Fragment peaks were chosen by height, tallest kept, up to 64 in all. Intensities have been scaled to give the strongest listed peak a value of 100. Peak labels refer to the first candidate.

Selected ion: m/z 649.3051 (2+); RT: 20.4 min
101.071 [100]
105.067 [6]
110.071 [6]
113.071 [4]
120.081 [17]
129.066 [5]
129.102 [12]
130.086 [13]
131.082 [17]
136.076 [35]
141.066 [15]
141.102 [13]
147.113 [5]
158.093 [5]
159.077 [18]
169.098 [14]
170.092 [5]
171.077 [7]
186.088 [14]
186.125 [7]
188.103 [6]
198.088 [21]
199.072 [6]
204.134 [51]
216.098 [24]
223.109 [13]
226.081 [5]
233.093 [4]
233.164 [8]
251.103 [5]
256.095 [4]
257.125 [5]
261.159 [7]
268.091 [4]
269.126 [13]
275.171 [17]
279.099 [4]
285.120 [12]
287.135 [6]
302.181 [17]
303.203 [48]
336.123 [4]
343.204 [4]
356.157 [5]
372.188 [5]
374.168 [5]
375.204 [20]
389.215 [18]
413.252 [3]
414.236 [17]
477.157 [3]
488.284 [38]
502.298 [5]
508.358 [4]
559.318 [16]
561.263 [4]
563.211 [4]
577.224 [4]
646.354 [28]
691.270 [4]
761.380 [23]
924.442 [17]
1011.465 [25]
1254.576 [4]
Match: no reliable match
Measured neutral mass: 1296.596 Da

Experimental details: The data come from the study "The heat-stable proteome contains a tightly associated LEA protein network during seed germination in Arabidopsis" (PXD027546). Biological source: Arabidopsis thaliana. Experimental condition: strain: Col-0; genotype: wild type; extract: heat-stable protein fraction. Proteolysis was carried out with trypsin. Spectra from Q Exactive HF, fragmentation method HCD.